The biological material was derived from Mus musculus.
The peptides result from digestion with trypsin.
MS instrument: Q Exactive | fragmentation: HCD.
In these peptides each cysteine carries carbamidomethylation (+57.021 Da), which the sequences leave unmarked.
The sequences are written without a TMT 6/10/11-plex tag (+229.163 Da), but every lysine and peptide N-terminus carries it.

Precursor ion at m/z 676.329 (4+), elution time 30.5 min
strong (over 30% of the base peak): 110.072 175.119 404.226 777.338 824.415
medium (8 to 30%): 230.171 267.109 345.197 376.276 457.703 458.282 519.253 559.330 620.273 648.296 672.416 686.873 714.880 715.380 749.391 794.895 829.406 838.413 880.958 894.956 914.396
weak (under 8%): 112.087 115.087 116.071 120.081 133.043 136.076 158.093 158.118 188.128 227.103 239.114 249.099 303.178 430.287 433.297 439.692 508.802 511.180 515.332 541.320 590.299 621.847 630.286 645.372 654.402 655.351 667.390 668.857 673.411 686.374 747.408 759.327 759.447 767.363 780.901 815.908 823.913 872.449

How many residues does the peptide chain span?
Residues: 21.

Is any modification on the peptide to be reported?
No modification to report.

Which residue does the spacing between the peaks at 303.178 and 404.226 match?
They sit 101.048 apart, and that matches threonine (T) (residue mass 101.048).

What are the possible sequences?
{"DLTLSTRPEEGCSLHEEDTQR": 0.99}

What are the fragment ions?
H immonium = 110.072, R-NH3 immonium = 112.087, C(cam) immonium = 133.043, y1-NH3 = 158.093, y1 = 175.119, int PE = 227.103, cleaved tag = 230.171, int HE-CO = 239.114, int HE-H2O = 249.099, int HE = 267.109, y2 = 303.178, b1 = 345.197, y3 = 404.226, a2 = 430.287, y7++ = 457.703, b2 = 458.282, b7++ = 508.802, int HEED = 511.180, y4 = 519.253, b3-H2O = 541.320, b3 = 559.330, b9++ = 621.847, y5-H2O = 630.286, y5 = 648.296, b4-H2O = 654.402, b4 = 672.416, b10++ = 686.374, b10++ isotope = 686.873, b11++ = 714.880, b11++ isotope = 715.380, y6-H2O = 759.327, b5 = 759.447, y6 = 777.338, b12++ = 794.895, b13-H2O++ = 829.406, b13++ = 838.413, b14++ = 894.956, y7 = 914.396

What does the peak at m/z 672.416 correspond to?
m/z 672.416 is identified as b4, representing the first 4 residues (DLTL), charge 1+.

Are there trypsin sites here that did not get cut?
No missed sites.